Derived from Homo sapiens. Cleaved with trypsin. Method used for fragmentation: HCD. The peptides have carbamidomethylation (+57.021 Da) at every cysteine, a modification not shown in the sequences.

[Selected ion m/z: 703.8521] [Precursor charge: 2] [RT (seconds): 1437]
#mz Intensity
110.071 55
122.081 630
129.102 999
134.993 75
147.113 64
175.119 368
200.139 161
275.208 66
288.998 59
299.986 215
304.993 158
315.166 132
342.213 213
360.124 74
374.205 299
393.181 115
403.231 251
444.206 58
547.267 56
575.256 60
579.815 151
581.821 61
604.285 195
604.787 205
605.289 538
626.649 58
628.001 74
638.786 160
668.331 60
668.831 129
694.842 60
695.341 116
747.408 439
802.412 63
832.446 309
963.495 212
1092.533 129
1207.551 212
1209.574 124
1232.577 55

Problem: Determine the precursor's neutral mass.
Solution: Multiplying (m/z − 1.00728) by 2 gives a neutral mass of 1405.690 Da.

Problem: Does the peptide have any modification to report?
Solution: No, there is none to report.

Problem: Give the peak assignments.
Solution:
175.119 y1+ +R
403.231 y3+ +LD
605.289 y5+ +SD
832.446 y7+ +KV
963.495 y8+ +M
1092.533 y9+ +E
1207.551 y10+ +D
604.285 y10++
668.331 y11++ +K
200.139 b2+ +AK
315.166 b3+ +D
444.206 b4+ +E
575.256 b5+ +M
802.412 b7+ +KV
1232.577 b11+
694.842 precursor-H2O++
695.341 precursor-NH3++
604.787 y10++ M+1

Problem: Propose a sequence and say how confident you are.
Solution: AKDEMKVSDLDR [very high]

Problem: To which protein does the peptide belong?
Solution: Laminin subunit gamma-1 (LAMC1, P11047), residues 1545 to 1556.

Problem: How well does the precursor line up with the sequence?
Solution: From the calculated m/z, 703.8508, an error of +1.8 ppm follows.

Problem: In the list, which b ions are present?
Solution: b2, b3, b4, b5, b7 and b11.